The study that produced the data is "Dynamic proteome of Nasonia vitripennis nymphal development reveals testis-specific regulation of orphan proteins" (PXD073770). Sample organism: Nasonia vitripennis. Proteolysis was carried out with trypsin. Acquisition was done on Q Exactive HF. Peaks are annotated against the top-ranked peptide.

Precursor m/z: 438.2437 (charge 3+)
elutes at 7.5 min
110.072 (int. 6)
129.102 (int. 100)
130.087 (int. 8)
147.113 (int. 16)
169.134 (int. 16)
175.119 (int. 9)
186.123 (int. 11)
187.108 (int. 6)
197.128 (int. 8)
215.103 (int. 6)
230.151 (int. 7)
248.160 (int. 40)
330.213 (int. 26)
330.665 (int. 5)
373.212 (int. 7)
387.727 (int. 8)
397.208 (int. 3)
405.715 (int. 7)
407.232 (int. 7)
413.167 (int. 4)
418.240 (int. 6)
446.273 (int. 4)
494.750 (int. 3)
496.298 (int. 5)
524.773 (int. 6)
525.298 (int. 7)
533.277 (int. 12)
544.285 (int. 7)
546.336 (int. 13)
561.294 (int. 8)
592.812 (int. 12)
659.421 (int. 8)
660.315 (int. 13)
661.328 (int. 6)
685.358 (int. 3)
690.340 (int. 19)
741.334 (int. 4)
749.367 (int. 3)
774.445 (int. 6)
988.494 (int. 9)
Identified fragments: 129.102 y1-18 | 248.160 y2 | 147.113 y1 | 660.315 y6 | 592.812 y11^2+ | 533.277 b10^2+ | 988.494 y9 | 130.087 y1-17 | 544.285 y10^2+ | 525.298 b5 | 230.151 y2-18 | 524.773 b10-17^2+ | 330.665 y6^2+ | 413.167 internal-PEAD | 397.208 internal-PVAE | 494.750 y9^2+
Peptide: KPVAEKPEADTK
ID confidence: secure
Bonds covered: 7 of 11 | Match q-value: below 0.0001 | Neutral mass: 1311.709 Da | Stretches of unproven order: A4-E5, P7-D10
Looks chimeric with: VDIKDRK (2+), giving 215.103 b2 | 418.240 y3 | 546.336 y4 | 659.421 y5 | 774.445 y6